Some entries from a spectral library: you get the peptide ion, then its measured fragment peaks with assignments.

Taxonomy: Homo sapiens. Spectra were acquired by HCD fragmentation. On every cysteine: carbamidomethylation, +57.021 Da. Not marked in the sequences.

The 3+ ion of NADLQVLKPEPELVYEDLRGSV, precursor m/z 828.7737
MZ = 129.103; RelativeIntensity = 2903
MZ = 136.076; RelativeIntensity = 997; label = Imm-Y
MZ = 141.066; RelativeIntensity = 619
MZ = 158.093; RelativeIntensity = 2247; label = a2
MZ = 169.061; RelativeIntensity = 950; label = b2-17
MZ = 185.165; RelativeIntensity = 498
MZ = 186.088; RelativeIntensity = 5229; label = b2
MZ = 199.072; RelativeIntensity = 423
MZ = 199.108; RelativeIntensity = 673; label = internal PE-28
MZ = 201.124; RelativeIntensity = 522
MZ = 227.103; RelativeIntensity = 1986; label = internal PE
MZ = 228.135; RelativeIntensity = 631; label = internal QV
MZ = 242.151; RelativeIntensity = 882; label = internal LQ
MZ = 242.186; RelativeIntensity = 833; label = internal LK
MZ = 284.089; RelativeIntensity = 484; label = b3-17
MZ = 301.115; RelativeIntensity = 3438; label = b3
MZ = 310.176; RelativeIntensity = 583
MZ = 340.187; RelativeIntensity = 1194; label = internal PEL
MZ = 341.219; RelativeIntensity = 1048; label = internal LQV
MZ = 357.178; RelativeIntensity = 1115; label = internal DLQ
MZ = 386.113; RelativeIntensity = 782
MZ = 414.199; RelativeIntensity = 1366; label = b4
MZ = 418.241; RelativeIntensity = 541; label = y4
MZ = 424.147; RelativeIntensity = 779
MZ = 453.197; RelativeIntensity = 496; label = internal PEPE
MZ = 456.245; RelativeIntensity = 797; label = internal DLQV
MZ = 496.242; RelativeIntensity = 868
MZ = 498.129; RelativeIntensity = 446
MZ = 515.156; RelativeIntensity = 1411
MZ = 531.326; RelativeIntensity = 4331; label = y5
MZ = 542.257; RelativeIntensity = 1305; label = b5
MZ = 566.283; RelativeIntensity = 497; label = internal PEPEL
MZ = 581.294; RelativeIntensity = 623
MZ = 609.321; RelativeIntensity = 493
MZ = 624.299; RelativeIntensity = 683; label = b6-17
MZ = 628.239; RelativeIntensity = 703
MZ = 641.326; RelativeIntensity = 1774; label = b6
MZ = 646.353; RelativeIntensity = 2434; label = y6
MZ = 688.857; RelativeIntensity = 937; label = y12^2+
MZ = 694.379; RelativeIntensity = 1282
MZ = 737.382; RelativeIntensity = 1002; label = b7-17
MZ = 754.410; RelativeIntensity = 781; label = b7
MZ = 775.394; RelativeIntensity = 3435; label = y7
MZ = 793.449; RelativeIntensity = 941
MZ = 801.907; RelativeIntensity = 571; label = y14^2+
MZ = 807.466; RelativeIntensity = 468
MZ = 865.953; RelativeIntensity = 1210; label = y15^2+
MZ = 866.437; RelativeIntensity = 1957
MZ = 906.530; RelativeIntensity = 748
MZ = 938.458; RelativeIntensity = 10000; label = y8
MZ = 972.532; RelativeIntensity = 532
MZ = 1013.496; RelativeIntensity = 2261
MZ = 1027.542; RelativeIntensity = 653; label = y18-17^2+
MZ = 1034.594; RelativeIntensity = 438
MZ = 1036.059; RelativeIntensity = 505; label = y18^2+
MZ = 1037.527; RelativeIntensity = 4060; label = y9
MZ = 1108.601; RelativeIntensity = 1078; label = b10
MZ = 1126.579; RelativeIntensity = 892
MZ = 1150.117; RelativeIntensity = 508; label = y20^2+
MZ = 1150.613; RelativeIntensity = 2448; label = y10
MZ = 1279.653; RelativeIntensity = 506; label = y11
MZ = 1334.700; RelativeIntensity = 864; label = b12
MZ = 1376.707; RelativeIntensity = 2189; label = y12
MZ = 1602.805; RelativeIntensity = 4019; label = y14
Est. probability: 0.99

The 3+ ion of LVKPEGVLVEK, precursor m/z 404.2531
MZ = 102.056; RelativeIntensity = 483; label = Imm-E
MZ = 110.072; RelativeIntensity = 1031
MZ = 120.066; RelativeIntensity = 381
MZ = 120.081; RelativeIntensity = 1675
MZ = 129.103; RelativeIntensity = 10000; label = y1-18
MZ = 130.065; RelativeIntensity = 477
MZ = 130.087; RelativeIntensity = 1465; label = y1-17
MZ = 147.113; RelativeIntensity = 2258; label = y1
MZ = 159.092; RelativeIntensity = 862
MZ = 175.119; RelativeIntensity = 508
MZ = 183.150; RelativeIntensity = 332
MZ = 185.165; RelativeIntensity = 2966; label = a2
MZ = 199.108; RelativeIntensity = 408; label = internal PE-28
MZ = 201.124; RelativeIntensity = 475
MZ = 204.135; RelativeIntensity = 889
MZ = 209.498; RelativeIntensity = 519
MZ = 213.160; RelativeIntensity = 1013; label = b2
MZ = 218.150; RelativeIntensity = 652
MZ = 219.150; RelativeIntensity = 774
MZ = 226.156; RelativeIntensity = 374; label = internal KP
MZ = 227.103; RelativeIntensity = 604; label = internal PE
MZ = 228.171; RelativeIntensity = 696; label = internal VK
MZ = 232.141; RelativeIntensity = 335
MZ = 239.082; RelativeIntensity = 341
MZ = 240.135; RelativeIntensity = 647
MZ = 251.151; RelativeIntensity = 704
MZ = 258.145; RelativeIntensity = 2032; label = y2-18
MZ = 267.109; RelativeIntensity = 390
MZ = 270.181; RelativeIntensity = 317; label = internal GVL
MZ = 276.156; RelativeIntensity = 1658; label = y2
MZ = 284.125; RelativeIntensity = 748; label = internal PEG
MZ = 301.151; RelativeIntensity = 587
MZ = 318.178; RelativeIntensity = 899
MZ = 355.199; RelativeIntensity = 695; label = internal KPE
MZ = 375.225; RelativeIntensity = 1635; label = y3
MZ = 381.153; RelativeIntensity = 390
MZ = 383.193; RelativeIntensity = 1197; label = internal PEGV
MZ = 412.220; RelativeIntensity = 705; label = internal KPEG
MZ = 431.262; RelativeIntensity = 534
MZ = 435.751; RelativeIntensity = 2329; label = y8^2+
MZ = 468.282; RelativeIntensity = 386
MZ = 483.293; RelativeIntensity = 386
MZ = 488.309; RelativeIntensity = 2094; label = y4
MZ = 491.286; RelativeIntensity = 456; label = y9-17^2+
MZ = 496.277; RelativeIntensity = 1136; label = internal PEGVL
MZ = 499.246; RelativeIntensity = 421
MZ = 499.799; RelativeIntensity = 1450; label = y9^2+
MZ = 511.289; RelativeIntensity = 999
MZ = 535.299; RelativeIntensity = 590
MZ = 539.284; RelativeIntensity = 381
MZ = 560.305; RelativeIntensity = 819
MZ = 567.351; RelativeIntensity = 435; label = b5
MZ = 576.317; RelativeIntensity = 356
MZ = 582.362; RelativeIntensity = 328
MZ = 593.304; RelativeIntensity = 415
MZ = 595.346; RelativeIntensity = 814; label = internal PEGVLV
MZ = 624.373; RelativeIntensity = 1285; label = b6
MZ = 644.399; RelativeIntensity = 1214; label = y6
MZ = 707.373; RelativeIntensity = 707
MZ = 723.442; RelativeIntensity = 955; label = b7
MZ = 773.440; RelativeIntensity = 911; label = y7
MZ = 852.484; RelativeIntensity = 404; label = y8-18
MZ = 860.427; RelativeIntensity = 342
MZ = 870.494; RelativeIntensity = 6157; label = y8
Est. probability: 0.99

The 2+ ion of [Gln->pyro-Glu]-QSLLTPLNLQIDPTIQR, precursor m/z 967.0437
MZ = 120.081; RelativeIntensity = 677
MZ = 171.113; RelativeIntensity = 294; label = internal TP-28
MZ = 175.119; RelativeIntensity = 1201; label = y1
MZ = 181.098; RelativeIntensity = 318; label = internal TP-18
MZ = 183.149; RelativeIntensity = 1282; label = internal PL-28
MZ = 185.128; RelativeIntensity = 516
MZ = 197.128; RelativeIntensity = 536; label = internal LT-18
MZ = 199.108; RelativeIntensity = 463; label = internal TP
MZ = 199.180; RelativeIntensity = 300; label = internal LL-28
MZ = 201.123; RelativeIntensity = 283; label = internal SL
MZ = 211.144; RelativeIntensity = 1038; label = internal PL
MZ = 215.139; RelativeIntensity = 1226; label = internal LT
MZ = 227.175; RelativeIntensity = 420; label = internal LL
MZ = 228.134; RelativeIntensity = 486; label = internal LN
MZ = 238.118; RelativeIntensity = 328
MZ = 242.150; RelativeIntensity = 367; label = internal LQ
MZ = 244.165; RelativeIntensity = 331
MZ = 259.144; RelativeIntensity = 487
MZ = 263.139; RelativeIntensity = 417
MZ = 266.150; RelativeIntensity = 418
MZ = 294.145; RelativeIntensity = 339; label = b3-18
MZ = 294.181; RelativeIntensity = 285
MZ = 303.177; RelativeIntensity = 793; label = y2
MZ = 310.212; RelativeIntensity = 333; label = internal LLT-18
MZ = 312.155; RelativeIntensity = 712; label = b3
MZ = 316.166; RelativeIntensity = 298
MZ = 325.187; RelativeIntensity = 2035; label = internal PLN
MZ = 328.223; RelativeIntensity = 291; label = internal LLT
MZ = 387.202; RelativeIntensity = 279
MZ = 392.161; RelativeIntensity = 629
MZ = 397.245; RelativeIntensity = 1012; label = a4
MZ = 410.278; RelativeIntensity = 466
MZ = 425.240; RelativeIntensity = 741; label = b4
MZ = 438.272; RelativeIntensity = 958; label = internal PLNL
MZ = 469.238; RelativeIntensity = 648
MZ = 480.286; RelativeIntensity = 351
MZ = 486.271; RelativeIntensity = 433
MZ = 494.299; RelativeIntensity = 291
MZ = 508.276; RelativeIntensity = 836; label = b5-18
MZ = 526.287; RelativeIntensity = 2197; label = b5
MZ = 549.303; RelativeIntensity = 322
MZ = 554.260; RelativeIntensity = 592
MZ = 566.331; RelativeIntensity = 742; label = internal PLNLQ
MZ = 596.355; RelativeIntensity = 285; label = y5-18
MZ = 597.340; RelativeIntensity = 487; label = y5-17
MZ = 614.362; RelativeIntensity = 10000; label = y5
MZ = 624.374; RelativeIntensity = 479
MZ = 626.352; RelativeIntensity = 766
MZ = 628.336; RelativeIntensity = 380
MZ = 665.371; RelativeIntensity = 604
MZ = 704.401; RelativeIntensity = 279; label = y12^2+
MZ = 729.388; RelativeIntensity = 1560; label = y6
MZ = 794.440; RelativeIntensity = 378
MZ = 842.472; RelativeIntensity = 1196; label = y7
MZ = 953.507; RelativeIntensity = 354; label = y8-17
MZ = 963.551; RelativeIntensity = 352; label = b9
MZ = 970.530; RelativeIntensity = 1689; label = y8
MZ = 1083.615; RelativeIntensity = 999; label = y9
MZ = 1127.597; RelativeIntensity = 356
MZ = 1158.661; RelativeIntensity = 494
MZ = 1197.657; RelativeIntensity = 1261; label = y10
MZ = 1310.743; RelativeIntensity = 303; label = y11
MZ = 1390.773; RelativeIntensity = 372; label = y12-17
MZ = 1407.796; RelativeIntensity = 3806; label = y12
Est. probability: 0.99

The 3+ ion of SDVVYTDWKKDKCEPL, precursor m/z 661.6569
MZ = 110.071; RelativeIntensity = 4302
MZ = 115.050; RelativeIntensity = 1063
MZ = 116.070; RelativeIntensity = 1610
MZ = 120.080; RelativeIntensity = 2729
MZ = 129.102; RelativeIntensity = 3574
MZ = 130.049; RelativeIntensity = 858
MZ = 132.101; RelativeIntensity = 1181; label = y1
MZ = 136.075; RelativeIntensity = 4155; label = Imm-Y
MZ = 152.069; RelativeIntensity = 916
MZ = 156.076; RelativeIntensity = 2727
MZ = 157.060; RelativeIntensity = 2737
MZ = 159.090; RelativeIntensity = 931; label = Imm-W
MZ = 162.021; RelativeIntensity = 688
MZ = 166.085; RelativeIntensity = 768
MZ = 171.076; RelativeIntensity = 1110
MZ = 171.148; RelativeIntensity = 1802; label = internal VV-28
MZ = 175.070; RelativeIntensity = 2344; label = a2
MZ = 179.047; RelativeIntensity = 1591
MZ = 181.095; RelativeIntensity = 704
MZ = 185.096; RelativeIntensity = 599
MZ = 187.106; RelativeIntensity = 3962; label = internal DV-28
MZ = 189.032; RelativeIntensity = 776
MZ = 199.106; RelativeIntensity = 1455
MZ = 199.142; RelativeIntensity = 1046; label = internal VV
MZ = 203.065; RelativeIntensity = 4800; label = b2
MZ = 215.101; RelativeIntensity = 1813; label = internal DV
MZ = 215.137; RelativeIntensity = 659
MZ = 229.153; RelativeIntensity = 10000; label = y2
MZ = 235.141; RelativeIntensity = 969
MZ = 241.153; RelativeIntensity = 731
MZ = 243.148; RelativeIntensity = 2510
MZ = 255.147; RelativeIntensity = 1731
MZ = 265.117; RelativeIntensity = 603; label = internal YT
MZ = 274.139; RelativeIntensity = 797; label = a3
MZ = 302.133; RelativeIntensity = 5928; label = b3
MZ = 308.089; RelativeIntensity = 1241
MZ = 344.143; RelativeIntensity = 758
MZ = 355.197; RelativeIntensity = 631
MZ = 364.166; RelativeIntensity = 1497
MZ = 380.143; RelativeIntensity = 591; label = internal YTD
MZ = 401.203; RelativeIntensity = 751; label = b4
MZ = 479.712; RelativeIntensity = 855
MZ = 500.241; RelativeIntensity = 856
MZ = 539.245; RelativeIntensity = 848; label = b9-17^2+
MZ = 602.313; RelativeIntensity = 928; label = y9^2+
MZ = 615.290; RelativeIntensity = 1046
MZ = 643.221; RelativeIntensity = 603
MZ = 677.805; RelativeIntensity = 795
MZ = 710.349; RelativeIntensity = 1530; label = y11^2+
MZ = 710.840; RelativeIntensity = 933
MZ = 727.336; RelativeIntensity = 985
MZ = 777.374; RelativeIntensity = 695
MZ = 782.864; RelativeIntensity = 741; label = y12-18^2+
MZ = 791.877; RelativeIntensity = 4658; label = y12^2+
MZ = 841.411; RelativeIntensity = 3845; label = y13^2+
MZ = 889.444; RelativeIntensity = 994; label = y7
MZ = 890.946; RelativeIntensity = 1277; label = y14^2+
MZ = 946.407; RelativeIntensity = 699
MZ = 958.406; RelativeIntensity = 847
MZ = 975.471; RelativeIntensity = 604
MZ = 999.472; RelativeIntensity = 859
MZ = 1017.528; RelativeIntensity = 654; label = y8
MZ = 1354.603; RelativeIntensity = 1129
MZ = 1453.677; RelativeIntensity = 907
Est. probability: 0.99